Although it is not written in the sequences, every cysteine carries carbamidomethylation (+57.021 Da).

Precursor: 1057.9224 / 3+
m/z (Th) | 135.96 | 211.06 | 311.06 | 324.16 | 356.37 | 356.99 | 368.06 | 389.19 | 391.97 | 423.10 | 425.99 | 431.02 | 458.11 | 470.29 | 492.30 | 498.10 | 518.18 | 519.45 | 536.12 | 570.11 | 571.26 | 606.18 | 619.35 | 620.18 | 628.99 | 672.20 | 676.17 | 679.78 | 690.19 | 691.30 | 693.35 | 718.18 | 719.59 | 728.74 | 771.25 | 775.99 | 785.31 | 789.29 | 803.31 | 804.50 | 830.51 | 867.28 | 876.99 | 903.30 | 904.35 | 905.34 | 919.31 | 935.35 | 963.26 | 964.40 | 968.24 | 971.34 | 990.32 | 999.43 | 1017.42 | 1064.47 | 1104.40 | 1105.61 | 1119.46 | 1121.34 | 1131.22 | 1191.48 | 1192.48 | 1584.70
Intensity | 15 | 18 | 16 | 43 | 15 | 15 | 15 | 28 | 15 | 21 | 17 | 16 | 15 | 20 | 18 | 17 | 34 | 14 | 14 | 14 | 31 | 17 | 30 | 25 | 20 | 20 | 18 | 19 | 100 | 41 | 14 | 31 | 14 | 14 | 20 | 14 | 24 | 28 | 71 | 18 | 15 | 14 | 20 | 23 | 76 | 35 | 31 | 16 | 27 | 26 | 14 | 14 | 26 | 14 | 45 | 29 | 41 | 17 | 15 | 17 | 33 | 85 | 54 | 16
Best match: GAITDIFAENVVQPLLVSISSITLATETIR [confident, 99%]
Mods: none
Elemental formula: C142H239N35O46
Backbone bonds with an ion: 14 of 29
Taxon: Drosophila melanogaster
Stretches of unproven order: G1-D5, E9-V12, P14-I19, A25-T26, T28-R30
Labelled peaks:
389.19	y(3)
458.11	b(5)
518.18	y(4)
571.26	b(6)
672.20	y(6)-H2O
679.78	b(13)²⁺
690.19	y(6)
691.30	y(6) M+1
718.18	b(7)
771.25	b(8)-H2O
775.99	b(15)-H2O²⁺
785.31	y(7)-H2O or b(15)²⁺
789.29	b(8)
803.31	y(7)
804.50	y(7) M+1
904.35	y(8)
905.34	y(8) M+1
971.34	y(18)²⁺
999.43	y(9)-H2O
1017.42	y(9)
1104.40	y(10)
1191.48	y(11)
1192.48	y(11) M+1

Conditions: Organisms in this study: Drosophila melanogaster and Homo sapiens. Sample conditions: strain: S2. The protein sample was treated with trypsin for digestion. The measurements were made on Orbitrap Fusion. Fragment tolerance: 0.5 m/z.